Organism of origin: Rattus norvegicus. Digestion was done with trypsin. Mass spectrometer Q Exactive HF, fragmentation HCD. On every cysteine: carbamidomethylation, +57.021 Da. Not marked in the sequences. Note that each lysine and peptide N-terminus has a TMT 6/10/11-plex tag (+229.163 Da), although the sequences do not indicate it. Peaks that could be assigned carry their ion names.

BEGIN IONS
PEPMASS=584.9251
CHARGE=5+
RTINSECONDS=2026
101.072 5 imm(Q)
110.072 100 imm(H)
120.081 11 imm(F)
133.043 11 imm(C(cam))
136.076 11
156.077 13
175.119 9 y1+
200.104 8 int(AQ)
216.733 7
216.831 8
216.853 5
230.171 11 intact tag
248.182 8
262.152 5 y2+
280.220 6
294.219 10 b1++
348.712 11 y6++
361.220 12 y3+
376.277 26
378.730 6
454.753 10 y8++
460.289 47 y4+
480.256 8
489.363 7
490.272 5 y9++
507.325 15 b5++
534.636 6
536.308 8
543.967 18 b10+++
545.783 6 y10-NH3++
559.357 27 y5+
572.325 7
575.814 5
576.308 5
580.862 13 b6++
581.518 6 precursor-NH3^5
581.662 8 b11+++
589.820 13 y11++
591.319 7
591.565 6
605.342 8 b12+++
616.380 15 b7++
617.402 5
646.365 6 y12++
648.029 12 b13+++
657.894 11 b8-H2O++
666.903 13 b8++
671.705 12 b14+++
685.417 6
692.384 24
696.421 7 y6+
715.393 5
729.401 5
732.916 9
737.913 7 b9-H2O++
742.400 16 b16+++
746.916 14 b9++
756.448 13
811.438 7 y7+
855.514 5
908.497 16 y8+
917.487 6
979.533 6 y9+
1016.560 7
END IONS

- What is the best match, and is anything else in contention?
  KPVTEFATCHLAQAPN[Deamidated]HVVVSR [99%]

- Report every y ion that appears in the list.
  y1, y2, y3, y4, y5, y6, y7, y8, y9, y11 and y12.

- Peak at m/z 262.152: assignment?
  That's y2+ at m/z 262.152, in other words the last 2 residues (SR), charge 1+.

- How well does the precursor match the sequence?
  The theoretical m/z is 584.9232, which gives an error of +3.3 ppm.

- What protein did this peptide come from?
  Serotransferrin (Tf, P12346), residues 588 to 609; it is shared, with other genes numbering 1.